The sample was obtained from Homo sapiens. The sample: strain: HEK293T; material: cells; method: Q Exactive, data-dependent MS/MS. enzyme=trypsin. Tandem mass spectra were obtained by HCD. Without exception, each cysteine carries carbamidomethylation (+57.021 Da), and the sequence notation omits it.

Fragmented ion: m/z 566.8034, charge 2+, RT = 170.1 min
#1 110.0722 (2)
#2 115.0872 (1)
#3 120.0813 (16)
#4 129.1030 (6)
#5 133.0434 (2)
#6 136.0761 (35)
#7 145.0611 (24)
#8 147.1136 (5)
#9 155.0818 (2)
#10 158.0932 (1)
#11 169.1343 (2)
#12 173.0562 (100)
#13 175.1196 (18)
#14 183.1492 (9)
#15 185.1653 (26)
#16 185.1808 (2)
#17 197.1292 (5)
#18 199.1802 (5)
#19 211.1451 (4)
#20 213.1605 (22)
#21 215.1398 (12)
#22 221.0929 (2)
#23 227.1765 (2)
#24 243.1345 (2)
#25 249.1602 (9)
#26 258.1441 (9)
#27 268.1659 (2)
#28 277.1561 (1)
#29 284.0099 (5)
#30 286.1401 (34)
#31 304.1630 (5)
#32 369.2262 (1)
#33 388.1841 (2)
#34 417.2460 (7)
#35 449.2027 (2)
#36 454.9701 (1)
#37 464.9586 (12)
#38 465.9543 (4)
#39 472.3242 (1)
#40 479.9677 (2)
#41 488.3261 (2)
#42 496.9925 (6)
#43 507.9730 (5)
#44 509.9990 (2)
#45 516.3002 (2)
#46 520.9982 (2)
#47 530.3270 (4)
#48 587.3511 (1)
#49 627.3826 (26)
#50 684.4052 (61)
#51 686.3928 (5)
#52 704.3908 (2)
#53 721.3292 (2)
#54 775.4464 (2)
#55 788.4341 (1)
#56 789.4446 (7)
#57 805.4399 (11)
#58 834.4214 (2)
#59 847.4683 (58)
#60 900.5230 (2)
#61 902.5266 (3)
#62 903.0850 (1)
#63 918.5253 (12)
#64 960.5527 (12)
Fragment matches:
immonium Y: 136.0761
a1+: 145.0611
int GP: 155.0818
y1-NH3+: 158.0932
b1+: 173.0562
y1+: 175.1196
int PI-CO: 183.1492
int IL-CO: 199.1802
int PI: 211.1451
int LE-CO: 215.1398
int YG: 221.0929
int IL: 227.1765
int LE: 243.1345
int IY-CO: 249.1602
a2+: 258.1441
int GPI: 268.1659
int IY: 277.1561
b2+: 286.1401
y2+: 304.1630
y3+: 417.2460
b3+: 449.2027
y4+: 530.3270
y5+: 627.3826
y6+: 684.4052
y7+: 847.4683
y8+: 960.5527
Proposed peptide: (carb)-EIYGPILER (very strong)
Chemical formula: C51H81N13O16
Error: -0.2 ppm
Protein's organism: Homo sapiens